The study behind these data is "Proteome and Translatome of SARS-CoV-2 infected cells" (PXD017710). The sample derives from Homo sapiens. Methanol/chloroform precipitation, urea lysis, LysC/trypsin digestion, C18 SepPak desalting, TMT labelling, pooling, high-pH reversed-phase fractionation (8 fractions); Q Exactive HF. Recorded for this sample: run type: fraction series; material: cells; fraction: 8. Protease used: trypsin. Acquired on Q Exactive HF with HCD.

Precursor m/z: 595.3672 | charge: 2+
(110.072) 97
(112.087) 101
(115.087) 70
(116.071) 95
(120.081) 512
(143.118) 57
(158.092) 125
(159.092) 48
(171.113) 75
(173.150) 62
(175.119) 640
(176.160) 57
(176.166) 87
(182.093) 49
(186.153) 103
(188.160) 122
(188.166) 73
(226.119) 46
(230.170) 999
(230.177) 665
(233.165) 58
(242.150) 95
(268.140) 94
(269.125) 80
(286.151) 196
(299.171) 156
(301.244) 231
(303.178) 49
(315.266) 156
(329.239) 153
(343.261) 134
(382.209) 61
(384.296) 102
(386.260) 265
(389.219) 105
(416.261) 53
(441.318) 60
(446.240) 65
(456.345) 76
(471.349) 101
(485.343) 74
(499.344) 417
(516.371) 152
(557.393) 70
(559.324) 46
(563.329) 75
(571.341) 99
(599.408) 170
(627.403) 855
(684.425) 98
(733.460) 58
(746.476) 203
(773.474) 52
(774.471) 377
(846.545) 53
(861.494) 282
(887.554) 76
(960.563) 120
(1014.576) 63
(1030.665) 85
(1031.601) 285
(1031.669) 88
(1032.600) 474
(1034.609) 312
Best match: (+229.16)-VGLQFLQR
Match probability: 99%
Molecular formula: C52[13C]4H93N14[15N]O13
Calculated mass: 1188.7182 Da
Protein: Sterol 26-hydroxylase, mitochondrial (CYP27A1, Q02318)
Location: 522-529
Taxon: Homo sapiens
Neutral mass: 1188.720 Da
Order not shown by the fragments: none
Peaks accounted for:
ion	m/z
immonium R-NH3	112.087
immonium F	120.081
int. GL-CO	143.118
y1-NH3	158.092
int. GL	171.113
y1	175.119
whole tag	230.170
int. LQ	242.150
y2-NH3	286.151
int. GLQ	299.171
a1	301.244
y2	303.178
b1	329.239
b2	386.260
int. LQF	389.219
y3	416.261
int. GLQF	446.240
a3	471.349
b3	499.344
y4	563.329
a4	599.408
b4	627.403
a5	746.476
b5	774.471
y7	861.494
b6	887.554